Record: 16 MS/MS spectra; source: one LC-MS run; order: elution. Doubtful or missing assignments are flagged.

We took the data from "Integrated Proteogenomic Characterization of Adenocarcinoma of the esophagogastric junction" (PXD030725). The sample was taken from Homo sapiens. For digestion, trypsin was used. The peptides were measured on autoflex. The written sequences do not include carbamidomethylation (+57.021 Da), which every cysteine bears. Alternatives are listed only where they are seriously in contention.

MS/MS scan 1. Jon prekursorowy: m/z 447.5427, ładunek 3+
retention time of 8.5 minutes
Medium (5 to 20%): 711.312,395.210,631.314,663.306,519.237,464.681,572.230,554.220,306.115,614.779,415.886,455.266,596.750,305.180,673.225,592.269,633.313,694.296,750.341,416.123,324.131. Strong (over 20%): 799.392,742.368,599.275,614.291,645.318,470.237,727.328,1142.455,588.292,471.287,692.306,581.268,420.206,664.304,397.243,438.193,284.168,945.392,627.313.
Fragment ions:
m/z 284.17: y2
m/z 470.24: y4
m/z 599.28: y5
m/z 727.33: y6
m/z 397.24: b4
m/z 614.29: b6
m/z 742.37: b7
m/z 395.21: y3-H2O
m/z 581.27: y5-H2O
m/z 306.12: internal GEH-H2O
m/z 324.13: internal GEH
Candidate sequences: {"LLT[Dehydrated]SGCQEGEHK": "very weak, 20%", "LLTS[Dehydrated]GCQEGEHK": "very weak, 15%"}
The site of the modification is ambiguous.

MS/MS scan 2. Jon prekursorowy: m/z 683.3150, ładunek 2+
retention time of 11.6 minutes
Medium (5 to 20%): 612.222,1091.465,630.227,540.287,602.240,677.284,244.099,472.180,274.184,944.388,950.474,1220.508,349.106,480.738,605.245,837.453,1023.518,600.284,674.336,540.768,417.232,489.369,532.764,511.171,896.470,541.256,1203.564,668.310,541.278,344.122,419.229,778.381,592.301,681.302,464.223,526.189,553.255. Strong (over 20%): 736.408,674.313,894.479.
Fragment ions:
m/z 274.18: y2
m/z 540.29: y4
m/z 736.41: y6
m/z 837.45: y7
m/z 419.23: y7(2+)
m/z 894.48: y8
m/z 1023.52: y9
m/z 540.77: y10(2+)
m/z 630.23: b7
m/z 511.17: b6-H2O
m/z 612.22: b7-H2O
m/z 602.24: a7
m/z 674.31: precursor-H2O(2+)
Candidate sequences: {"[Delta:H(2)C(2)]-SGDGEGTPVEHVR": "moderate, 70%"}

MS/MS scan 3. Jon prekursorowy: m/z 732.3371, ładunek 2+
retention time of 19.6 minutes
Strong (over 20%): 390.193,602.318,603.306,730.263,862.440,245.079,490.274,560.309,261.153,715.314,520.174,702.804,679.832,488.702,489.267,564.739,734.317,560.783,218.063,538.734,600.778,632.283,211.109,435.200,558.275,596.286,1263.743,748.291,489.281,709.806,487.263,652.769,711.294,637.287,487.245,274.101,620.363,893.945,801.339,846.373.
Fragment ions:
m/z 261.15: y2
m/z 390.19: y3
m/z 489.27: y4
m/z 603.31: y5
m/z 748.29: b6
m/z 211.11: b2-H2O
m/z 730.26: b6-H2O
Candidate sequences: {"EVDEQM[Oxidation]LNVQ[Deamidated]NK": "very weak, 35%", "EVDEQM[Oxidation]LNVQN[Deamidated]K": "very weak, 20%", "EVDEQM[Oxidation]LNVQNK with an M+1 precursor": "very weak, 10%"}

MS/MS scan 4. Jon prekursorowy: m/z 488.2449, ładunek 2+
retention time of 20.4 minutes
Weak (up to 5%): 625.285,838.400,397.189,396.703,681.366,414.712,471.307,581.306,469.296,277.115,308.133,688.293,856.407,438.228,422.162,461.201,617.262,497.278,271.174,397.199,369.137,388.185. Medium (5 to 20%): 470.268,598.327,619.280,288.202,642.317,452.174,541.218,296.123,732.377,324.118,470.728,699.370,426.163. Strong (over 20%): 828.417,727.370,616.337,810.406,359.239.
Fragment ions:
m/z 288.20: y2
m/z 359.24: y3
m/z 616.34: y5
m/z 699.37: y6
m/z 828.42: y7
m/z 414.71: y7(2+)
m/z 277.12: b2
m/z 617.26: b5
m/z 688.29: b6
m/z 271.17: y2-NH3
m/z 470.27: y4-NH3
m/z 598.33: y5-H2O
m/z 681.37: y6-H2O
m/z 810.41: y7-H2O
Candidate sequences: {"FET[Dehydrated]EQALR": "moderate, 70%", "FETE[Dehydrated]QALR": "very weak, 20%"}
The site of the modification is ambiguous.

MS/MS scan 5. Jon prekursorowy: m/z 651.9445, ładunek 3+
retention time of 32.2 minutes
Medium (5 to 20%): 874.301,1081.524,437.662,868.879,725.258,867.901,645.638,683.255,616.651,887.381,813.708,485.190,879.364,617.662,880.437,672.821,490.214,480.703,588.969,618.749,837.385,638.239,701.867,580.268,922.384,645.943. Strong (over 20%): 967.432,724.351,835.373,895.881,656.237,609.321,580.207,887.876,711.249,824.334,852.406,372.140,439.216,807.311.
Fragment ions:
m/z 439.22: y3
m/z 609.32: y5
m/z 724.35: y6
m/z 852.41: y7
m/z 967.43: y8
m/z 372.14: b6(2+)
m/z 874.30: b7
m/z 437.66: b7(2+)
m/z 835.37: y7-NH3
m/z 725.26: b6-H2O
m/z 485.19: b8-H2O(2+)
m/z 645.94: precursor-H2O(3+)
Candidate sequences: {"W[Dioxidation]NGHTDMIDQDGLYEK": "very weak, 35%"}

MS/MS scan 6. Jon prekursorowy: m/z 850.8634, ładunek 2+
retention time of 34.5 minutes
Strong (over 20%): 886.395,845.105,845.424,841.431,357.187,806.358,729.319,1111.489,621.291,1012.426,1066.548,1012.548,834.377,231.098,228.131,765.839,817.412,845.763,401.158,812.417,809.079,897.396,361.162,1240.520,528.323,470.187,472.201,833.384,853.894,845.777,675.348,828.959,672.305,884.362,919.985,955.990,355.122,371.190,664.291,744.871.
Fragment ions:
m/z 884.36: b9
m/z 1012.43: b10
m/z 1111.49: b11
m/z 1240.52: b12
Candidate sequences: {"DPDAGIDEAQVEQDAQ": "weak, 55%"}

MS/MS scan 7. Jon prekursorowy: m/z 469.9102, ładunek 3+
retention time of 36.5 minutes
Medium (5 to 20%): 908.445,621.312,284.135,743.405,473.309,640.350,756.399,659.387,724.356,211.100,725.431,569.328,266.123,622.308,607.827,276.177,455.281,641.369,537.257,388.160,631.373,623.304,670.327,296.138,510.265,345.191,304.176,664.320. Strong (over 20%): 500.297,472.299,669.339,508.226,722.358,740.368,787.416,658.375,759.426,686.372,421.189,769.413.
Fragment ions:
m/z 284.14: y3
m/z 421.19: y4
m/z 211.10: y4(2+)
m/z 508.23: y5
m/z 621.31: y6
m/z 722.36: y7
m/z 908.45: y8
m/z 304.18: b2
m/z 500.30: b4
m/z 686.37: b5
m/z 787.42: b6
m/z 266.12: y3-H2O
m/z 669.34: b5-NH3
m/z 769.41: b6-H2O
m/z 276.18: a2
m/z 472.30: a4
m/z 759.43: a6
m/z 296.14: internal SHA
Candidate sequences: {"RFPVWTISHAGH": "very strong, 99%"}
Intensity explained: 64%

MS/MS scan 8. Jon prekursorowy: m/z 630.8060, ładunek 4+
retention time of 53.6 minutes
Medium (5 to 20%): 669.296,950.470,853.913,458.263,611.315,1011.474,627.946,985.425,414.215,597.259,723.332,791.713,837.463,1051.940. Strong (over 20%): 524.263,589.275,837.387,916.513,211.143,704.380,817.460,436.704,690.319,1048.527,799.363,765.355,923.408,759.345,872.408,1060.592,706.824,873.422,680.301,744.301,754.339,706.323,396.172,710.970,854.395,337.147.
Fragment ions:
m/z 872.41: y8
m/z 436.70: y8(2+)
m/z 706.32: y14(2+)
m/z 799.36: y15(2+)
m/z 627.95: y17(3+)
m/z 765.36: y20(3+)
m/z 854.40: y8-H2O
m/z 669.30: y13-NH3(2+)
m/z 706.82: y14(2+) iso1
Candidate sequences: {"LIQFHFHWGSLD[Dehydrated]GQGSEHTVDK": "very weak, 15%", "LIQFHFHWGS[Dehydrated]LDGQGSEHTVDK": "very weak, 15%"}
The site of the modification is ambiguous.

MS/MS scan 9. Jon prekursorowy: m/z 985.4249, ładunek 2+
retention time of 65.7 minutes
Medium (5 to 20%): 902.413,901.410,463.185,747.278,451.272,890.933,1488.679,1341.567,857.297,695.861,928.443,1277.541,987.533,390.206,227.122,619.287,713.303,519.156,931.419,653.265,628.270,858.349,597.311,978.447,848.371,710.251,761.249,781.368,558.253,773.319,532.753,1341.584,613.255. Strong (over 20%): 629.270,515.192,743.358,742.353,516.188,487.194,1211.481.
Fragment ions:
m/z 629.27: y6
m/z 742.35: y7
m/z 928.44: y9
m/z 1341.58: b12
m/z 515.19: y5-NH3
Candidate sequences: {"DLCGCYSVSSVLPGCAQP": "weak, 60%"}

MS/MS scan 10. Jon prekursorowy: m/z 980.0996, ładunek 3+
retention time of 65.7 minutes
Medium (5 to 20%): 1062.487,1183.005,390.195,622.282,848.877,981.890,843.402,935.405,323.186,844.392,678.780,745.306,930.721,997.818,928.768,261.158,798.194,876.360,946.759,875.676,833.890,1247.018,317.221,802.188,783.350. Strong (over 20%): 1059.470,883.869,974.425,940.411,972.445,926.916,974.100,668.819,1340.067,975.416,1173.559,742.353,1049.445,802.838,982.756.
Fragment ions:
m/z 742.35: y5
m/z 843.40: y6
m/z 972.45: y7
m/z 1059.47: y8
m/z 935.41: y15(2+)
m/z 261.16: b2
m/z 390.20: b3
m/z 622.28: b11(2+)
m/z 745.31: b13(2+)
m/z 883.87: b15(2+)
m/z 940.41: b16(2+)
m/z 975.42: b17-NH3(2+)
m/z 974.10: precursor-H2O(3+)
m/z 974.43: precursor-NH3(3+)
Candidate sequences: {"LFEGENEHLSSMN[Deamidated]NYLSETYQEFR": "weak, 55%", "LFEGENEHLSSMNN[Deamidated]YLSETYQEFR": "very weak, 15%", "LFEGEN[Deamidated]EHLSSMNNYLSETYQEFR": "very weak, 10%"}
The site of the modification is ambiguous.

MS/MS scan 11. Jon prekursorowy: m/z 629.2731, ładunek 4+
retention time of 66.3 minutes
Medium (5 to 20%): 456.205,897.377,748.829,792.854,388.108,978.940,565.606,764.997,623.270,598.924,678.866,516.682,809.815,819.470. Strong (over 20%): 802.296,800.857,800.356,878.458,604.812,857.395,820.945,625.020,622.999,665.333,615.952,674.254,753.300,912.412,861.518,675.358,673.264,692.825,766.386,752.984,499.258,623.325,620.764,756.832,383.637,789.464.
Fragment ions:
m/z 675.36: y6
m/z 756.83: y13(2+)
m/z 800.36: y14(2+)
m/z 978.94: y17(2+)
m/z 673.26: b6
m/z 802.30: b7
m/z 912.41: y16-H2O(2+)
m/z 897.38: b8-H2O
m/z 625.02: precursor-NH3(4+)
m/z 800.86: y14(2+) iso1
Candidate sequences: {"HSGFEDELSEVLENQSSQAELK with a calcium ion in place of two protons (+37.947 Da) (unlocalised)": "very weak, 35%"}

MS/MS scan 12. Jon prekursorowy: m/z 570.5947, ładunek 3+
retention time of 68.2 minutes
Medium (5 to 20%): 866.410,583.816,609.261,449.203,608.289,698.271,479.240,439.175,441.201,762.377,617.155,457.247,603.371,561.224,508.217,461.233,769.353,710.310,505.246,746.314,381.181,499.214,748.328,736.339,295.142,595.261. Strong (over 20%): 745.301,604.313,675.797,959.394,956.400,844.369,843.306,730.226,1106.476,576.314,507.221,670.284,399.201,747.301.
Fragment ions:
m/z 399.20: y3
m/z 745.30: y5
m/z 844.37: y6
m/z 959.39: y7
m/z 1106.48: y8
m/z 675.80: y10(2+)
m/z 457.25: b4
m/z 604.31: b5
m/z 866.41: b7
m/z 381.18: y3-H2O
m/z 748.33: y11-H2O(2+)
m/z 576.31: a5
m/z 295.14: internal FF
m/z 439.18: internal WHD
m/z 507.22: internal PFFD
Candidate sequences: {"PVYPFFDVCWHDK": "very strong, 99%"}
Intensity explained: 55%

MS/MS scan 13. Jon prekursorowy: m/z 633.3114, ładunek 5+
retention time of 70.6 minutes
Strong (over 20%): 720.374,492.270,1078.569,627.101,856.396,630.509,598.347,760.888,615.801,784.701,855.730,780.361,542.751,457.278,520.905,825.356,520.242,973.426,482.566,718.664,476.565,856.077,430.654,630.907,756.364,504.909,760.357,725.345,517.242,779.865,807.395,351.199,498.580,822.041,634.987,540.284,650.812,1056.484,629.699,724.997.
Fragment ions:
m/z 492.27: y4
m/z 720.37: y6
m/z 807.40: y7
m/z 1078.57: y10
m/z 760.36: y21(3+)
m/z 822.04: y23(3+)
m/z 855.73: y24(3+)
m/z 598.35: b6
m/z 779.87: b15(2+)
m/z 520.24: b15(3+)
m/z 629.70: precursor-H2O(5+)
m/z 780.36: b15(2+) iso1
Candidate sequences: {"KVADALTNAVAHVDDMPNALSALSDLHAHK plus a potassium ion in place of a proton (+37.956 Da), site not determined": "weak, 40%"}

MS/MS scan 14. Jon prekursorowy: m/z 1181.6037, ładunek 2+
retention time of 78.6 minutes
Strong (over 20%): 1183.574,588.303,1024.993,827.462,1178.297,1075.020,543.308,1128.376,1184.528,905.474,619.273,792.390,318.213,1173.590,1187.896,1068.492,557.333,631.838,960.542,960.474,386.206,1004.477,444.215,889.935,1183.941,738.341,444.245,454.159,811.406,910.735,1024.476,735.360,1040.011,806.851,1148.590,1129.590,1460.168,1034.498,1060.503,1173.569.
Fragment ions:
m/z 588.30: y4
m/z 792.39: y6
m/z 905.47: y7
m/z 444.25: b5
m/z 543.31: b6
m/z 827.46: b9
Candidate sequences: {"LTAASVGVQGSGWGWLGFNK[Acetyl]ER": "weak, 40%"}

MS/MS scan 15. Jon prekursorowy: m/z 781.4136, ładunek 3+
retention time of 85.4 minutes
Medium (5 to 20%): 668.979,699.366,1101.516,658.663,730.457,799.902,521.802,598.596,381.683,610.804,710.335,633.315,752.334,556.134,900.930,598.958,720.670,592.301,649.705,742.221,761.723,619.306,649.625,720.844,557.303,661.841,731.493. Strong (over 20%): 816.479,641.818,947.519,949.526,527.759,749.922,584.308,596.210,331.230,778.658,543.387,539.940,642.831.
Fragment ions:
m/z 331.23: y3
m/z 543.39: y5
m/z 816.48: y8
m/z 947.52: y9
m/z 749.92: y14(2+)
m/z 527.76: b9(2+)
m/z 584.31: b10(2+)
m/z 641.82: b11(2+)
m/z 521.80: y10-H2O(2+)
m/z 633.32: b11-NH3(2+)
Candidate sequences: {"YNVHTQTPLLDLMSDALVLAK": "strong, 90%"}
Intensity explained: 42%

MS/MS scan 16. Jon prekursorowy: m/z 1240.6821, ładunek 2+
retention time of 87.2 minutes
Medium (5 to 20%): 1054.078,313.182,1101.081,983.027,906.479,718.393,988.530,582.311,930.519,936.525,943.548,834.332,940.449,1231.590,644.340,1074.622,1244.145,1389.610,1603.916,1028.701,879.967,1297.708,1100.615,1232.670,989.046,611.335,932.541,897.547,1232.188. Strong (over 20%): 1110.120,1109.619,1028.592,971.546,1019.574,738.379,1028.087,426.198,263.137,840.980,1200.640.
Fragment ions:
m/z 263.14: y2
m/z 426.20: y3
m/z 738.38: y6
m/z 936.53: y8
m/z 971.55: b19(2+)
m/z 1028.09: b20(2+)
m/z 1109.62: b21(2+)
m/z 1019.57: b20-NH3(2+)
m/z 1100.62: b21-H2O(2+)
m/z 1028.59: b20(2+) iso1
m/z 1110.12: b21(2+) iso1
Candidate sequences: {"LAAVVNNLNTGQVLHVVQALYPF": "weak, 60%"}